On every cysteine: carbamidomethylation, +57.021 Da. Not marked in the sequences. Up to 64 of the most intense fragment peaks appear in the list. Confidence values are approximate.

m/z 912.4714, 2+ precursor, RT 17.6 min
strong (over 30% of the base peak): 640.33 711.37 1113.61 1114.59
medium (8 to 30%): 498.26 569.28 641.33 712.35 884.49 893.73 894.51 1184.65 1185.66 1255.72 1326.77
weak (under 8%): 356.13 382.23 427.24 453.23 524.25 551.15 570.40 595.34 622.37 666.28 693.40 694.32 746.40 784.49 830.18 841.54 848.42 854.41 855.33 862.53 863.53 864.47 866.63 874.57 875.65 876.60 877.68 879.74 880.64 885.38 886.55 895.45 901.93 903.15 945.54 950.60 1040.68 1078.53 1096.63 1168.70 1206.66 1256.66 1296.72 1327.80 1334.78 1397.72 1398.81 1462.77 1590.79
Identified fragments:
b5 356.13
b6 427.24
b7 498.26
b8 569.28
b8 isotope 570.40
b9-H2O 622.37
b9 640.33
b9 isotope 641.33
b10-H2O 693.40
b10 711.37
b10 isotope 712.35
y6 746.40
y18++ 841.54
y7 874.57
y8 945.54
b13 950.60
b14 1078.53
y10-NH3 1096.63
y10 1113.61
y10 isotope 1114.59
y11 1184.65
y11 isotope 1185.66
b15 1206.66
y12 1255.72
y12 isotope 1256.66
y13 1326.77
y13 isotope 1327.80
b16 1334.78
y14 1397.72
b17 1462.77
b18 1590.79
Candidate: AAAAAAAAAAPAAQQQQQSK (near certain)
Modified residues: none | Molecular formula: C75H126N26O27 | Bonds covered: 14 of 19 | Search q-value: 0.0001 | Source protein: MEKHLA domain-containing protein (CHLRE_17g721650v5, A0A2K3CQC0) | Protein positions: 268-287 | Organism: Chlamydomonas reinhardtii | Neutral mass: 1822.928 Da

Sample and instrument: Sample origin: Chlamydomonas reinhardtii. The sample: run type: fraction series; material: whole cells; fraction: 50. The proteins underwent trypsin digestion. Which fragmentation method? CID. Fragments were measured at unit resolution, so match them within 0.5 m/z.